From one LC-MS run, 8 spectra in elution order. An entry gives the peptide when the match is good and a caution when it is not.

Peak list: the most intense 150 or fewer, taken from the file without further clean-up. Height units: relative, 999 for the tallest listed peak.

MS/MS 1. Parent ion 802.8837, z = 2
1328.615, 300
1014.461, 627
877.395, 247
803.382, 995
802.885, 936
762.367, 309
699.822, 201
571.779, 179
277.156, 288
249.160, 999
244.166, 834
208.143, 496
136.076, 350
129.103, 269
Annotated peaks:
129.103 y1-H2O
136.076 imm(Y)
244.166 y2
249.160 a2
277.156 b2
571.779 y10++
762.367 y7
802.885 p++
803.382 p++ 13C
877.395 y8
1014.461 y9
1328.615 y12
Potential peptides:
* YIADKHN(+0.98)MLGGC(+57.02)PK: 90%
Backbone bonds with an ion: 6 of 13
Residues whose order the peaks leave open: Y1-I2, A3-D4, M8-C12, P13-K14

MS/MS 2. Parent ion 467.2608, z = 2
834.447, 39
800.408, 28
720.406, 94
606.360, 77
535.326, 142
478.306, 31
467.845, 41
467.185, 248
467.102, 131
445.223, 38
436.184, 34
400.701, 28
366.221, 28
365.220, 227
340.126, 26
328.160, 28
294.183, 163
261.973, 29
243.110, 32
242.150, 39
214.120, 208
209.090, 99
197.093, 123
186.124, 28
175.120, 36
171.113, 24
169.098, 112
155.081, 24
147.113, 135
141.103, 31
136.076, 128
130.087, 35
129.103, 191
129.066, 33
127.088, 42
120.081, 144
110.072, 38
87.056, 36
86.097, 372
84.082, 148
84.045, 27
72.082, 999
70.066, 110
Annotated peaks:
72.082 imm(V)
84.082 imm(K-NH3)
86.097 imm(L/I)
87.056 imm(N)
120.081 imm(F)
129.066 int(AG)
129.103 y1-H2O
130.087 y1-NH3
147.113 y1
171.113 int(GI)
186.124 a2
197.093 b2-NH3
214.120 b2
242.150 int(AGI)
243.110 int(NAG)
294.183 y2
328.160 b3
365.220 y3
366.221 y3 13C
478.306 y4
535.326 y5
606.360 y6
720.406 y7
834.447 y8
Potential peptides:
* VNNAGIAFK: 99%
Backbone bonds with an ion: 8 of 8
Residues whose order the peaks leave open: none

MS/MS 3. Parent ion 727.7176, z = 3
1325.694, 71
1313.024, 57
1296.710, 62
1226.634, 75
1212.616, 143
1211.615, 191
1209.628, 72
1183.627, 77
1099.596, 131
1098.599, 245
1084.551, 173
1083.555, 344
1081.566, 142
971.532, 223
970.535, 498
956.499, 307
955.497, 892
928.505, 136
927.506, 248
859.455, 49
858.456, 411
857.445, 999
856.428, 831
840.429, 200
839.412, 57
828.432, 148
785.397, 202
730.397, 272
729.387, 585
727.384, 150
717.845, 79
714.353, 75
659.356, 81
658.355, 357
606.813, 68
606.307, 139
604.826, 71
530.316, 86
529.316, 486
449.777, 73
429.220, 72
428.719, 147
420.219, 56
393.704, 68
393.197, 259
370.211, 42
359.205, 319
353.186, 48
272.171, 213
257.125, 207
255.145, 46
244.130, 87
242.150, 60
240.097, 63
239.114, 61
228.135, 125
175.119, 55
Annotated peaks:
175.119 y1
228.135 y4-NH3++
242.150 int(QL)
244.130 a2
255.145 y2-NH3
257.125 int(QQ)
272.171 y2
359.205 y3
370.211 int(QQL)
393.197 b7++
420.219 y8-H2O++
428.719 b8++
429.220 b8++ 13C
529.316 y5
530.316 y5 13C
604.826 y11-H2O++
606.307 b11++
606.813 b11++ 13C
658.355 y6
659.356 y6 13C
714.353 b6
729.387 y7
730.397 y7 13C
785.397 b7
828.432 a8
839.412 b8-NH3
840.429 y8-NH3
856.428 b8
857.445 y8
858.456 y8 13C
859.455 y8 13C2
927.506 a9
928.505 a9 13C
955.497 b9
956.499 b9 13C
970.535 y9
971.532 y9 13C
1081.566 y10-NH3
1083.555 b10
1084.551 b10 13C
1098.599 y10
1099.596 y10 13C
1183.627 a11
1209.628 y11-NH3
1211.615 b11
1212.616 b11 13C
1226.634 y11
1325.694 y12
Potential peptides:
* (+57.02)-DVTRGQAAVQQLQAEGLSPR: 40%
* D(+57.02)VTRGQAAVQQLQAEGLSPR: 25%
Too few site-determining ions to place the modification firmly.

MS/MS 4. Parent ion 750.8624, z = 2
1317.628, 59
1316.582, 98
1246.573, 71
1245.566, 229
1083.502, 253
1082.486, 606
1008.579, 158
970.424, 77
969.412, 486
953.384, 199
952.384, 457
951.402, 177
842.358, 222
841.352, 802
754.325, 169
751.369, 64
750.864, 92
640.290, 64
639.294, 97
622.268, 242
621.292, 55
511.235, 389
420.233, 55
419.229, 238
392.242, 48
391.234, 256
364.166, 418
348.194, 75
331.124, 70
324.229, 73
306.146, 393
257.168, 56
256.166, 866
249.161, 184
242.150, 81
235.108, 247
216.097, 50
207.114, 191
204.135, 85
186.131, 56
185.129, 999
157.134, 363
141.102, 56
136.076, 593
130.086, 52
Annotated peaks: no assignments
Potential peptides: not identified

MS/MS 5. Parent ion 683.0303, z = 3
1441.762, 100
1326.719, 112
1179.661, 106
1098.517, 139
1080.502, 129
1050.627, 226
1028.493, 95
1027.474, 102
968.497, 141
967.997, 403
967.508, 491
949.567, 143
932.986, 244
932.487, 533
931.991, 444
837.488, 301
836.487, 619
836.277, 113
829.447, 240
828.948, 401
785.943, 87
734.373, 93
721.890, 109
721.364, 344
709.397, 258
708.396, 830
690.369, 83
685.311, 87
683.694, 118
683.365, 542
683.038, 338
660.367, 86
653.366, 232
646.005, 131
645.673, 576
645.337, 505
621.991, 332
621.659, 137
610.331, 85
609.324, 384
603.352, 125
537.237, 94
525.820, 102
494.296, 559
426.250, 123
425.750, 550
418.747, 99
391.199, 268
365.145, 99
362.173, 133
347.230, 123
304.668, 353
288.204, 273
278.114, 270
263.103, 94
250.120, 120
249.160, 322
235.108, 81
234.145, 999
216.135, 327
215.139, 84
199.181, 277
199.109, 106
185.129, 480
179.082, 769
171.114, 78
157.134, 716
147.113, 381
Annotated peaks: no assignments
Potential peptides: no confident match

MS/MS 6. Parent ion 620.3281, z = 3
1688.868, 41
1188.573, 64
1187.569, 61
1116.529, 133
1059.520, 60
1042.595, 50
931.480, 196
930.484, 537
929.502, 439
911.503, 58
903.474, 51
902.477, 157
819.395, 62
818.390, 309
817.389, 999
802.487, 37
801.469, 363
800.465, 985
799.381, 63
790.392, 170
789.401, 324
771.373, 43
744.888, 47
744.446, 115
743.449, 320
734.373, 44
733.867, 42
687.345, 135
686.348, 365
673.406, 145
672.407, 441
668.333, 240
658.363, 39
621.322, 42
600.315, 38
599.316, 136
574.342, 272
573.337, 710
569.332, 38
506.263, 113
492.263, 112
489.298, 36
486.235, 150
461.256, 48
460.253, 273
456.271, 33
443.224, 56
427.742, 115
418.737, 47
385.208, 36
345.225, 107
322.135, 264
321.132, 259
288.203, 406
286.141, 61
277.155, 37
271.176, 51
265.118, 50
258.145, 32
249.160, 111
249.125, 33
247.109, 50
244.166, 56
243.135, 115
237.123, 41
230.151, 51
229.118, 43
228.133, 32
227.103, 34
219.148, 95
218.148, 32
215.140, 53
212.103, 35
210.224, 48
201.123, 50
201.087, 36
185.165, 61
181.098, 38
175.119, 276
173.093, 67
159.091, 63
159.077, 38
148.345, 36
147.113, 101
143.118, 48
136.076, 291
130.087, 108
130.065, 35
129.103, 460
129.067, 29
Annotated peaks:
129.067 int(GA)
173.093 int(AE-CO)
175.119 y1
201.087 int(AE)
201.123 int(IS)
215.140 int(EI-CO)
228.133 int(GAV)
243.135 int(EI)
258.145 int(LD(+57.02)-CO)
271.176 y2-NH3
286.141 int(LD(+57.02))
288.203 y2
385.208 int(VLD(+57.02))
443.224 y3-NH3
460.253 y3
461.256 y3 13C
486.235 b4
573.337 y4
574.342 y4 13C
599.316 b5
600.315 b5 13C
668.333 b6-H2O
672.407 y5
673.406 y5 13C
686.348 b6
687.345 b6 13C
743.449 y6
744.446 y6 13C
799.381 b7-H2O
800.465 y7
801.469 y7 13C
817.389 b7
818.390 b7 13C
819.395 b7 13C2
902.477 a8
903.474 a8 13C
911.503 y8-H2O
929.502 y8
930.484 b8
931.480 b8 13C
1042.595 y9
1059.520 b9
1116.529 b10
1187.569 b11
1188.573 b11 13C
Potential peptides:
* ERAEISMLEGAVLD(+57.02)IR: 75%

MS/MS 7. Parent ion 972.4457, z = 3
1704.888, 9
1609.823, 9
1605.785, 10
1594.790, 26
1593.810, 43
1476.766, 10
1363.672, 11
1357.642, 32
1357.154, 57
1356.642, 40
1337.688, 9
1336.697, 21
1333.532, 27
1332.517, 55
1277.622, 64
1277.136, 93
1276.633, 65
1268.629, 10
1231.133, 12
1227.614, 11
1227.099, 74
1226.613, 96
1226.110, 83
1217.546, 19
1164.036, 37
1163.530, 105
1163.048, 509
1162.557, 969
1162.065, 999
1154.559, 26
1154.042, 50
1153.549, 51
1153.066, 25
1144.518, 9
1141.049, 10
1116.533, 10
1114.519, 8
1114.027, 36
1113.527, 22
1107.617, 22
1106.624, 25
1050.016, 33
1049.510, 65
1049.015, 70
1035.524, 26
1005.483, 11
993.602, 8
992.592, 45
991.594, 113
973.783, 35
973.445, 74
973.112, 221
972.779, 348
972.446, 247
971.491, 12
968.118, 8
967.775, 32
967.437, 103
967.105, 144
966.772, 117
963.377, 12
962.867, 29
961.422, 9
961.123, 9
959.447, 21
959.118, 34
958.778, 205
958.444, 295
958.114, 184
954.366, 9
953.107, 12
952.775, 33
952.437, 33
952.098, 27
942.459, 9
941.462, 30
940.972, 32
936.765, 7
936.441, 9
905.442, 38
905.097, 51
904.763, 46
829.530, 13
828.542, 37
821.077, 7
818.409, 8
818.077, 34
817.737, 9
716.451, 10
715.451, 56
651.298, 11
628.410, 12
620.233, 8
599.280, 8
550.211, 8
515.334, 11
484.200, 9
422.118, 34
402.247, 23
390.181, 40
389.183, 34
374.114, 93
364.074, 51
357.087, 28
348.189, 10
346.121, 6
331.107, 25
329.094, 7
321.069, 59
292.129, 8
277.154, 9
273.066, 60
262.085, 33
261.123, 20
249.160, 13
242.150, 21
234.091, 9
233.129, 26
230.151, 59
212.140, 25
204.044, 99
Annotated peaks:
204.044 b1
212.140 int(TK-H2O)
230.151 int(TK)
234.091 int(C(+57.02)T-CO)
249.160 int(YL-CO)
262.085 int(C(+57.02)T)
277.154 int(YL)
364.074 b2
390.181 int(C(+57.02)TK)
402.247 y3
515.334 y4
599.280 int(PESER)
628.410 y5
715.451 y6
716.451 y6 13C
817.737 y20+++
828.542 y7
904.763 y22+++
905.097 y22+++ 13C
940.972 y15++
954.366 b15-NH3++
962.867 b15++
963.377 b15++ 13C
966.772 p-NH3+++
967.105 p-NH3+++ 13C
967.437 p-NH3+++ 13C2
967.775 p-NH3+++ 13C3
972.446 p+++
972.779 p+++ 13C
973.112 p+++ 13C2
973.445 p+++ 13C3
991.594 y8
992.592 y8 13C
993.602 y8 13C2
1005.483 y16++
1049.015 y17++
1049.510 y17++ 13C
1050.016 y17++ 13C2
1106.624 y9
1113.527 y18++
1114.027 y18++ 13C
1153.066 y19-H2O++
1153.549 y19-NH3++
1154.042 y19-NH3++ 13C
1162.065 y19++
1162.557 y19++ 13C
1226.110 y20++
1226.613 y20++ 13C
1276.633 y21++
1277.136 y21++ 13C
1336.697 y11
1356.642 y22++
1357.154 y22++ 13C
1593.810 y13
Potential peptides:
* (+43.01)-C(+57.02)C(+57.02)TKPESERMPC(+57.02)TEDYLSLILNR: 90%
Backbone bonds with an ion: 17 of 22
Residues whose order the peaks leave open: R9-M10, P11-C12, T13-E14, L21-R23

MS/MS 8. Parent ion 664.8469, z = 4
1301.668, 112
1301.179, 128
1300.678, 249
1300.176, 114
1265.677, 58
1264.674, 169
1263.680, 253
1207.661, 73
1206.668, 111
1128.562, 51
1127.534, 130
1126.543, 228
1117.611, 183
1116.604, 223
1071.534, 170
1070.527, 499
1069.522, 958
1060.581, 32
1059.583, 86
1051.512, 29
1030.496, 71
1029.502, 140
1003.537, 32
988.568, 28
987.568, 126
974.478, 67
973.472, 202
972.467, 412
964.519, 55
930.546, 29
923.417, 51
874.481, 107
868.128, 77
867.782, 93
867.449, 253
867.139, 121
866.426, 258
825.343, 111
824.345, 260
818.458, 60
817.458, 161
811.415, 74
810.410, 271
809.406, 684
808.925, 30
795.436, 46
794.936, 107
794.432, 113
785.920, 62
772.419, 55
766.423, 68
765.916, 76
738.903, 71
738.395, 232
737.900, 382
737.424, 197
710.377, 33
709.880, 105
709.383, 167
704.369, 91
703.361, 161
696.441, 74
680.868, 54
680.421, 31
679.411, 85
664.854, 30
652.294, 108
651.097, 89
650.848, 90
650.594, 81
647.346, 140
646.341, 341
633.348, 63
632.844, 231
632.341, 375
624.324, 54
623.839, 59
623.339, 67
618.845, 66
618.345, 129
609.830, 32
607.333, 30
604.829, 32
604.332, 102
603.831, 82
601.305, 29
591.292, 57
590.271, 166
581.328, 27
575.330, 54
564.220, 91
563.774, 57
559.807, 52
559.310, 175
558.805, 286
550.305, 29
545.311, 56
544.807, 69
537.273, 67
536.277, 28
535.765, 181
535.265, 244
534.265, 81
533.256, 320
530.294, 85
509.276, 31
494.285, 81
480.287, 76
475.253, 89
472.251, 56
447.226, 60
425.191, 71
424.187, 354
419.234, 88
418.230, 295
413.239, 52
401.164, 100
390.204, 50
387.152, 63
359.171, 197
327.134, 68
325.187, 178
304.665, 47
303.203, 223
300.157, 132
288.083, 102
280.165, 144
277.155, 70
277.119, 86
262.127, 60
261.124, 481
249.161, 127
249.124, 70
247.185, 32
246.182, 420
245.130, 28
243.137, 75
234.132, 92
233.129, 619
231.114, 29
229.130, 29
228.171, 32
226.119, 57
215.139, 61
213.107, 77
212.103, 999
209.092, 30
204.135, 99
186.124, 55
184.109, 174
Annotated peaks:
226.119 b2-NH3
228.171 y2-H2O
246.182 y2
247.185 y2 13C
288.083 int(DGD)
300.157 int(ELG)
325.187 int(PNL)
359.171 int(FPN)
387.152 int(DGDV)
390.204 int(FEL)
413.239 int(ELGL)
418.230 y4
419.234 y4 13C
424.187 int(PYY)
425.191 int(PYY) 13C
447.226 int(FELG)
494.285 b8++
533.256 y5
534.265 y5 13C
535.265 y9++
535.765 y9++ 13C
537.273 int(LPYY)
558.805 b9++
559.310 b9++ 13C
559.807 b9++ 13C2
575.330 b4
623.339 b10-H2O++
623.839 b10-H2O++ 13C
632.341 b10++
632.844 b10++ 13C
633.348 b10++ 13C2
646.341 y6
647.346 y6 13C
680.868 b11++
785.920 b13-NH3++
794.432 b13++
794.936 b13++ 13C
795.436 b13++ 13C2
809.406 y7
810.410 y7 13C
811.415 y7 13C2
817.458 b6
818.458 b6 13C
874.481 b7
972.467 y8
973.472 y8 13C
974.478 y8 13C2
987.568 b8
988.568 b8 13C
1051.512 y9-H2O
1069.522 y9
1070.527 y9 13C
1071.534 y9 13C2
1116.604 b9
1117.611 b9 13C
1263.680 b10
1264.674 b10 13C
1265.677 b10 13C2
Potential peptides:
* NKK(+57.02)FELGLEFPNLPYYIDGDVK: 50%
* NK(+57.02)KFELGLEFPNLPYYIDGDVK: 10%
* NKKFE(+57.02)LGLEFPNLPYYIDGDVK: 5%
Too few site-determining ions to place the modification firmly.

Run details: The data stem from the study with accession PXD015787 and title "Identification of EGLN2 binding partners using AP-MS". This one is from Homo sapiens. Peptides were generated by digestion with trypsin. The fragmentation method was HCD, and the measurements were made on Q Exactive.